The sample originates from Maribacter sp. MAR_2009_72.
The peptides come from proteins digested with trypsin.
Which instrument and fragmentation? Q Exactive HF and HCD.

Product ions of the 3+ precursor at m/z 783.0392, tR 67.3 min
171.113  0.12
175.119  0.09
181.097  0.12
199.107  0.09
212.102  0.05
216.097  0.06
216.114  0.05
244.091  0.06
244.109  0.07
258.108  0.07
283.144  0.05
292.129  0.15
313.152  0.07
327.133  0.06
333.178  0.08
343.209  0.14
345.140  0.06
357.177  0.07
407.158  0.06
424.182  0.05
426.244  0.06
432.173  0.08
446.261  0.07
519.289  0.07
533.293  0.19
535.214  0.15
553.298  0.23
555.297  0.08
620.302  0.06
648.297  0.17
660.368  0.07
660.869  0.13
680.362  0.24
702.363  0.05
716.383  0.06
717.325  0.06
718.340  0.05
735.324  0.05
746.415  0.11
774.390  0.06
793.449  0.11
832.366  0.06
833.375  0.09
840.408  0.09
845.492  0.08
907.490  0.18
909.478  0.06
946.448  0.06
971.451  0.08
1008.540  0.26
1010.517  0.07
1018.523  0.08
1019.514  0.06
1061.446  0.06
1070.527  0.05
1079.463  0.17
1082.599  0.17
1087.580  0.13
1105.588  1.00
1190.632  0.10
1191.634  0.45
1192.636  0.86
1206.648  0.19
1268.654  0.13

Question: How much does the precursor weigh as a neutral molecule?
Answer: Applying (m/z − 1.00728) × 3 yields 2346.096 Da.

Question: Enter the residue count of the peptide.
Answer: 20 amino acid residues.

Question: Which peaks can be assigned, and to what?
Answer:
- y3 +GEK, 333.178
- y4 +L, 446.261
- y5 +S, 533.293
- y6 +F, 680.362
- y7 +L, 793.449
- y8 +N, 907.490
- y9 +T, 1008.540
- y10 +P, 1105.588
- y10++, 553.298
- y11 +Y, 1268.654
- b2 +YQ, 292.129
- b3 +D, 407.158
- b4 +Q, 535.214
- b5 +I, 648.297
- b6 +S, 735.324
- b9 +SQE, 1079.463
- y10-H2O, 1087.580
- b6-H2O, 717.325
- b9-H2O, 1061.446
- a5, 620.302
- internal LG, 171.113
- internal PT-H2O, 181.097
- internal PT, 199.107
- internal SQ, 216.097
- internal QD, 244.091
- internal QE, 258.108
- internal PTN, 313.152
- internal SQE, 345.140
- internal DQI, 357.177
- internal SSQE, 432.173

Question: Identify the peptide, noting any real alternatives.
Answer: {"YQDQISSQEYPTNLFSLGEK": "very strong, 99%"}
Likely interfering peptide: LPDTNAEVMVAPTYVNLSSAVR (3+), giving y1 175.119, y5 519.289, y7 746.415, b8 840.408, b9 971.451, y11 1206.648